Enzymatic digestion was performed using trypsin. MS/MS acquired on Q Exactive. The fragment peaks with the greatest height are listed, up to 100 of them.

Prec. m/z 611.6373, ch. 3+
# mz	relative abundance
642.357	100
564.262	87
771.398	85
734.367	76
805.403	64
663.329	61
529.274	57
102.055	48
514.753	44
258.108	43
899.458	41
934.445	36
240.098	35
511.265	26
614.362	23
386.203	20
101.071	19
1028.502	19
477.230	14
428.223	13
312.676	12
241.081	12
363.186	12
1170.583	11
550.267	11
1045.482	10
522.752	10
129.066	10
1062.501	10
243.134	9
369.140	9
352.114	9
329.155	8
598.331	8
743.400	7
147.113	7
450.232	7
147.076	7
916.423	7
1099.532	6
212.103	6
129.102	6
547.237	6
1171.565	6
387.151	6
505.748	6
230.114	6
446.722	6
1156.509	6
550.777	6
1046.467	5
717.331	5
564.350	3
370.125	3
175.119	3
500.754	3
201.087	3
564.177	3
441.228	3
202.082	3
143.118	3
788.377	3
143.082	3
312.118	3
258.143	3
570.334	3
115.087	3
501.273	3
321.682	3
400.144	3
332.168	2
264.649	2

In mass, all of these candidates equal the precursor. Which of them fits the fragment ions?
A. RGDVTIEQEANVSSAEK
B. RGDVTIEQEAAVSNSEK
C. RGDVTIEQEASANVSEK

Choice B, RGDVTIEQEAAVSNSEK.

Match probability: 99%
What each peak is:
101.071: Q immonium
102.055: E immonium
115.087: AA-CO internal
129.102: y(1)-H2O
143.082: AA internal
147.113: y(1)
201.087: EA internal
202.082: SN internal
230.114: y(4)-H2O^2+
240.098: EQ-H2O internal
243.134: IE internal
258.108: EQ internal
258.143: y(2)-H2O
312.676: b(6)-H2O^2+
321.682: b(6)^2+
329.155: b(3)
332.168: y(6)^2+
363.186: y(3)
369.140: EQE-H2O internal
386.203: b(7)^2+
387.151: EQE internal
428.223: b(4)
441.228: b(8)-H2O^2+
450.232: b(8)^2+
477.230: y(4)
501.273: a(5)
505.748: b(9)-H2O^2+
511.265: b(5)-H2O
514.753: b(9)^2+
522.752: y(10)-H2O^2+
529.274: b(5)
547.237: y(5)-NH3
550.267: b(10)^2+
564.262: y(5)
614.362: a(6)
642.357: b(6)
663.329: y(6)
734.367: y(7)
743.400: a(7)
771.398: b(7)
788.377: y(8)-NH3
805.403: y(8)
899.458: b(8)
934.445: y(9)
1028.502: b(9)
1045.482: y(10)-NH3
1062.501: y(10)
1099.532: b(10)
1170.583: b(11)